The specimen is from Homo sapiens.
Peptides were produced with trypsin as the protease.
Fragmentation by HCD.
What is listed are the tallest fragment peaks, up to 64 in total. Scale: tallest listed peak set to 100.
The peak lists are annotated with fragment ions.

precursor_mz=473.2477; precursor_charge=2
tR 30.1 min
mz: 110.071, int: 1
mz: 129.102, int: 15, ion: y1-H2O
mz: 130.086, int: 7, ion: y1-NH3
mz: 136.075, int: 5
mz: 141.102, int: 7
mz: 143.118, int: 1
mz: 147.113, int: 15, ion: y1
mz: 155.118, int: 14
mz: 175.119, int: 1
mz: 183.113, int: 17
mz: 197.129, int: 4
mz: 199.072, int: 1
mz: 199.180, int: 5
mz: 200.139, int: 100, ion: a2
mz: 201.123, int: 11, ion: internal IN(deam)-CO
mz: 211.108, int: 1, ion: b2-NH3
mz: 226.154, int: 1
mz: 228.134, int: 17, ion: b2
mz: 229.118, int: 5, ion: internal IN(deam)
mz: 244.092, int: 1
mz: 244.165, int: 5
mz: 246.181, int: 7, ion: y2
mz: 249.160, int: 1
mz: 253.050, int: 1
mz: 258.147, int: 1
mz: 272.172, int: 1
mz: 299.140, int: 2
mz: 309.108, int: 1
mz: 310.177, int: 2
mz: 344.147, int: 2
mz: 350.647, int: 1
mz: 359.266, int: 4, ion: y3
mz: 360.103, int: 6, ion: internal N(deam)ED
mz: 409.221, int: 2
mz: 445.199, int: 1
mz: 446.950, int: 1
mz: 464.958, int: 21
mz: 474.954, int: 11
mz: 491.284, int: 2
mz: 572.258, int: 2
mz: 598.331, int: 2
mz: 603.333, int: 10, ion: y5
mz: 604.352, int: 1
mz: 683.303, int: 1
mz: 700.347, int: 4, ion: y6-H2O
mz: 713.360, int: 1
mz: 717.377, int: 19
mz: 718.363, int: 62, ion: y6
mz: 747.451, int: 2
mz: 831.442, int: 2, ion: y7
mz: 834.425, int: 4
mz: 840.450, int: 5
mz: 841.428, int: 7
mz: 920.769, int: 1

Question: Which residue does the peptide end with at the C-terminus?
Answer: Lysine, symbol K.

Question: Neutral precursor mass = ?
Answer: 944.481 Da [(m/z − 1.00728) × 2].

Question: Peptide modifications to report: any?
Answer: Yes - deamidation on N3.

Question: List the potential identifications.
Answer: NIN(deam)EDIVK
Match confidence: confident

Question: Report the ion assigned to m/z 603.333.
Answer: Ion: y5. m/z: 603.333. Corresponds to the last 5 residues (EDIVK), charge 1+.

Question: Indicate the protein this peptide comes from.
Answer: Caveolin-3 (CAV3, P56539), residues 31 to 38.